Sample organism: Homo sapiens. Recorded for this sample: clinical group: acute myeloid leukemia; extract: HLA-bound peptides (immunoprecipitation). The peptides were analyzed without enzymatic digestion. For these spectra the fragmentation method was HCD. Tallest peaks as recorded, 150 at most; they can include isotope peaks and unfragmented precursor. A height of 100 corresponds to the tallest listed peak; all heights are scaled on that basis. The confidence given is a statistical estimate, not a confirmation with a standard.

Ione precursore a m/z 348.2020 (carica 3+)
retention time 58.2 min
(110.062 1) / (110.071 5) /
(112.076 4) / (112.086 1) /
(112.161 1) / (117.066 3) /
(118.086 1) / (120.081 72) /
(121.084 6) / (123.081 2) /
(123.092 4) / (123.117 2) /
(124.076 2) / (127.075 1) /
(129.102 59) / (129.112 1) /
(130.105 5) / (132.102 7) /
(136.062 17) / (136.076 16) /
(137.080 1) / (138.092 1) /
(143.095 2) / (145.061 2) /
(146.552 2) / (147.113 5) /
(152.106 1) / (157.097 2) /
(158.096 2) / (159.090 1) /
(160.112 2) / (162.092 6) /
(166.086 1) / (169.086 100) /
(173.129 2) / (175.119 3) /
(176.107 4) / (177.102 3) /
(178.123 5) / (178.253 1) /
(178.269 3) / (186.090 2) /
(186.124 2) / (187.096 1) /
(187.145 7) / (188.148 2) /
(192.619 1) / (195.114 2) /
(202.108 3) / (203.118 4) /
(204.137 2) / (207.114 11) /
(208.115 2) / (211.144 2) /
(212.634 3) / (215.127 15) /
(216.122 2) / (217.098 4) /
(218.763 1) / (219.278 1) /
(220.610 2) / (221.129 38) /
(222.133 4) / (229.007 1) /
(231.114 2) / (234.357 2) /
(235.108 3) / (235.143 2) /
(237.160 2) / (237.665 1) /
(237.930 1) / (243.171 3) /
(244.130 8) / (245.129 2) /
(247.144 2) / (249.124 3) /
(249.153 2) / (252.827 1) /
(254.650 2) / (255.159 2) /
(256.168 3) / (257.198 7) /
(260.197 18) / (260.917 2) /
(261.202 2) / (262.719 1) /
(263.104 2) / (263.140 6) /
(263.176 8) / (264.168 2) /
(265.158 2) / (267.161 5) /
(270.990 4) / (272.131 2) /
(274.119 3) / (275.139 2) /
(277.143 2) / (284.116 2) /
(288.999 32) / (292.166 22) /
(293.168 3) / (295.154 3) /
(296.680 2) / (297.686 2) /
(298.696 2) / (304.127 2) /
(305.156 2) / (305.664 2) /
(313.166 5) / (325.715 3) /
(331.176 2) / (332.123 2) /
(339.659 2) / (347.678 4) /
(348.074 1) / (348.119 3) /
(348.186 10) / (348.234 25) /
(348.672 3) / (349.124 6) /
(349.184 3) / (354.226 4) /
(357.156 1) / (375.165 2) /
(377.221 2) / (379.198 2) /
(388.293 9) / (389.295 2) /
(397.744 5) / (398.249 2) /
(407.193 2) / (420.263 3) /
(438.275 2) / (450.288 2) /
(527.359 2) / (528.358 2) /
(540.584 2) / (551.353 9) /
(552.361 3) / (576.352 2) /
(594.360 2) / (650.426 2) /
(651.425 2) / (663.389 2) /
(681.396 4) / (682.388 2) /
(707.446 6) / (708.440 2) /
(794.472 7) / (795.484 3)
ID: TFSGVYKKL
Confidence: 99%
Calculated mass: 1041.5859 Da; Precursor mass error: -1.6 ppm; Share of listed intensity explained: 30%; Protein match: Small ribosomal subunit protein eS7 (RPS7, P62081); Position in protein: 172-180; Organism: Homo sapiens; Stretches of unproven order: T1-F2
Peak identities: imm(F) 120.08; imm(F) iso1 121.08; y_1 132.10; imm(Y) 136.08; imm(Y) iso1 137.08; a_2 221.13; a_2 iso1 222.13; b_2-18 231.11; y_2-17 243.17; internal-SGV 244.13; b_2 249.12; y_2 260.20; y_2 iso1 261.20; y_5^2 325.72; y_6^2 354.23; b_4-18 375.17; y_3 388.29; y_3 iso1 389.30; y_7^2 397.74; y_7^2 iso1 398.25; internal-SGVY 407.19; internal-YKK 420.26; y_4 551.35; y_4 iso1 552.36; y_5 650.43; y_6 707.45; y_7 794.47